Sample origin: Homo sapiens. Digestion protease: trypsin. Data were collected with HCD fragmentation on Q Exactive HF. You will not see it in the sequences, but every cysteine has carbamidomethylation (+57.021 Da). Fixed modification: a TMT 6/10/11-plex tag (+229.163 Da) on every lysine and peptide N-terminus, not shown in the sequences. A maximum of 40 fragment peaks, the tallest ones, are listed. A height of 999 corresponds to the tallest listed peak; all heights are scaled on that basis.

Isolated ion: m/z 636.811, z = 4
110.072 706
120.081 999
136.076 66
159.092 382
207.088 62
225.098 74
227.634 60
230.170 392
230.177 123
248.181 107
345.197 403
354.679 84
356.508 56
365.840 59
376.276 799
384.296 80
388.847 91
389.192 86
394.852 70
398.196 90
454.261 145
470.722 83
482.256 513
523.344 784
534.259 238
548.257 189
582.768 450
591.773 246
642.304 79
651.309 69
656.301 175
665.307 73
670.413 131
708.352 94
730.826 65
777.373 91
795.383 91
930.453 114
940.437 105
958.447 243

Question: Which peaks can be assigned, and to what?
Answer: 376.276 [y(1)], 523.344 [y(2)], 670.413 [y(3)], 345.197 [b(1)], 482.256 [b(2)], 708.352 [b(4)], 354.679 [b(4)^2], 795.383 [b(5)], 398.196 [b(5)^2], 958.447 [b(6)], 548.257 [b(7)^2], 365.840 [b(7)^3], 591.773 [b(8)^2], 394.852 [b(8)^3], 665.307 [b(9)^2], 730.826 [b(10)^2], 777.373 [b(5)-18], 389.192 [b(5)-18^2], 940.437 [b(6)-18], 470.722 [b(6)-18^2], 582.768 [b(8)-18^2], 656.301 [b(9)-18^2], 454.261 [a(2)], 930.453 [a(6)], 207.088 [int(HS-18)], 225.098 [int(HS)], 110.072 [immonium H], 120.081 [immonium F], 136.076 [immonium Y], 159.092 [immonium W], 230.170 [cleaved tag]

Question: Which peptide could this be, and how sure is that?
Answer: DHPESYHSFMWNNFFK (confidence 99%)

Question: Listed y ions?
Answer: y1, y2 and y3.

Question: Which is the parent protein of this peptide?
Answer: Glucosamine-6-phosphate deaminase 1 (GNPDA1, P46926), residues 80 to 95.

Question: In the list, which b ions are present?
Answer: b1, b2, b4, b5, b6, b7, b8, b9 and b10.